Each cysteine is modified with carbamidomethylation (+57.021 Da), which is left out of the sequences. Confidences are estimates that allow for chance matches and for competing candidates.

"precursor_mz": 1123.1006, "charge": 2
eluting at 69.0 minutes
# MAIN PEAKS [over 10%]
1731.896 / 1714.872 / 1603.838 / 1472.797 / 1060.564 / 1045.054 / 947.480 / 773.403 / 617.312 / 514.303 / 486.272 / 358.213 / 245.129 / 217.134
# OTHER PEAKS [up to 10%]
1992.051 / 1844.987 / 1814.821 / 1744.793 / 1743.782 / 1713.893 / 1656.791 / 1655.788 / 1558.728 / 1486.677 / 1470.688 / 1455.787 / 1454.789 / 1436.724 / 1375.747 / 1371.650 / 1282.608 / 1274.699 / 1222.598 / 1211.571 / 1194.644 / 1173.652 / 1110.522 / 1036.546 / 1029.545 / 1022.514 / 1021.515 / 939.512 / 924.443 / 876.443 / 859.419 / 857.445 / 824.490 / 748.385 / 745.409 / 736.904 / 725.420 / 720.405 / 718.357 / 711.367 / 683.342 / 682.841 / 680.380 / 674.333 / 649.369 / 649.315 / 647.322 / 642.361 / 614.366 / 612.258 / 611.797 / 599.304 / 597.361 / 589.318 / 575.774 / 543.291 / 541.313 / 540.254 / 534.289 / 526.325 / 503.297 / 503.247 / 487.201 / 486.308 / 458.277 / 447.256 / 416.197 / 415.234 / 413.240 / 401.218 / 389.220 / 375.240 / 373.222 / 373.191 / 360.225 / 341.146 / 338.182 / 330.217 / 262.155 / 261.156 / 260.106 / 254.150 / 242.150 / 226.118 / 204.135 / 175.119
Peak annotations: 204.135 (y2), 261.156 (y3), 360.225 (y4), 447.256 (y5), 534.289 (y6), 649.315 (y7), 748.385 (y8), 876.443 (y9), 947.480 (y10), 1060.564 (y11), 1173.652 (y12), 1274.699 (y13), 1375.747 (y14), 1472.797 (y15), 736.904 (y15^2+), 1603.838 (y16), 1731.896 (y17), 1844.987 (y18), 1992.051 (y19), 1045.054 (y20^2+), 254.150 (b3), 401.218 (b4), 514.303 (b5), 642.361 (b6), 773.403 (b7), 859.419 (y9-NH3), 1454.789 (y15-H2O), 1713.893 (y17-H2O), 1714.872 (y17-NH3), 857.445 (y17-H2O^2+), 1036.546 (y20-NH3^2+), 373.222 (a4), 486.308 (a5), 614.366 (a6), 745.409 (a7), 217.134 (PF-CO internal), 242.150 (IQ internal), 245.129 (PF internal), 260.106 (QM internal), 358.213 (PFI internal), 373.191 (IQM internal), 389.220 (FIQ internal), 413.240 (PTTL internal), 486.272 (PFIQ internal), 526.325 (PTTLL internal), 597.361 (PTTLLA internal), 617.312 (PFIQM internal), 1455.787 (y15-H2O iso1)
Suggested sequence: GVPFIQMPTTLLAQVDSSVGGK
Reliability: 99%
Mods: none; Monoisotopic mass: 2244.1824 Da; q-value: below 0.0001; Source protein: 3-dehydroquinate synthase (aroB, Q0K669); Species: Cupriavidus necator; Observed mass: 2244.187 Da; Order not fixed by the main ion series: G1-V2, G21-K22

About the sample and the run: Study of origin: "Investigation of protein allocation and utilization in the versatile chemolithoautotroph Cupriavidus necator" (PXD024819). Organism: Cupriavidus necator H16. Cleavage enzyme: trypsin. The instrument in this experiment was Q Exactive HF; ions were fragmented by HCD.